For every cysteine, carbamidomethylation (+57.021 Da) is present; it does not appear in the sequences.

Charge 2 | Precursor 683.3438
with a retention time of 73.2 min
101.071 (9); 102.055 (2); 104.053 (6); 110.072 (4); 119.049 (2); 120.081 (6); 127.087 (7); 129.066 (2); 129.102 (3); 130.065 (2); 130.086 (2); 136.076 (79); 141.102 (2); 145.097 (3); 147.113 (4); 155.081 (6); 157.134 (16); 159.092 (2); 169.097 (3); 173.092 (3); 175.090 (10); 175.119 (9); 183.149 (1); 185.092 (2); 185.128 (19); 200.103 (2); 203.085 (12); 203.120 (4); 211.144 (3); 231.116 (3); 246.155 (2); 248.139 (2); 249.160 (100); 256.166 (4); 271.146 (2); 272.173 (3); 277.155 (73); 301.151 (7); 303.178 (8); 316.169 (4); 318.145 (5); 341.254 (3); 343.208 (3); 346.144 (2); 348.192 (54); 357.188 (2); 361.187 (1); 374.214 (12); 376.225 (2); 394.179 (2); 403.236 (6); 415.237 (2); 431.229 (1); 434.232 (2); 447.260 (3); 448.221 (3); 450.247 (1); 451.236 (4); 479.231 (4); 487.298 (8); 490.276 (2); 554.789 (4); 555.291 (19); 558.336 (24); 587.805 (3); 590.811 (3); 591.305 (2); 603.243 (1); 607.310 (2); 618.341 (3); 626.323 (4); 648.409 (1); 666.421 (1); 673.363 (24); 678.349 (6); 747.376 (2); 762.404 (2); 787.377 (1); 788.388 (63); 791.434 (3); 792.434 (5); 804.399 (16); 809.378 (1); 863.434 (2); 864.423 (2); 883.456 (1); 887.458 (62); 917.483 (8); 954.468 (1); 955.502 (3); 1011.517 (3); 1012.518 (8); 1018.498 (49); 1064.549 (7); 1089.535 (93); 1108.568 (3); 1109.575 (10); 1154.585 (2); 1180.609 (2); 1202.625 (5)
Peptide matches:
1. YLAMVDDAIAGAR (confidence 99%)
Formula: C59H96N16O19S
Precursor mass error: -2.0 ppm
Explained intensity: 76%
Residues the ladder does not order: none
Peaks accounted for: 249.160: a2, 1089.535: y11, 136.076: immonium Y, 277.155: b2, 788.388: y8, 887.458: y9, 348.192: b3, 1018.498: y10, 558.336: y6, 673.363: y7, 185.128: internal-LA, 157.134: internal-LA-CO, 374.214: y4, 203.085: internal-AM, 175.090: internal-AM-CO, 175.119: y1, 101.071: internal-AG-CO, 487.298: y5, 303.178: y3, 104.053: immonium M, 1202.625: y12, 316.169: internal-LAM, 451.236: a4, 203.120: internal-MV-CO, 479.231: b4, 256.166: internal-AIA, 231.116: internal-MV, 357.188: y4-NH3, 200.103: internal-AGA, 415.237: internal-LAMV, 246.155: y2, 129.066: internal-AG, 346.144: internal-MVD

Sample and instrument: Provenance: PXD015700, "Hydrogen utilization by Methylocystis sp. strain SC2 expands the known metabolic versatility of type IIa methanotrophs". Origin (species): Methylocystis hydrogenophila. Conditions of this sample: strain: SC2; material: cells. Protein digestion was performed with trypsin. Instrument for these spectra: Q Exactive.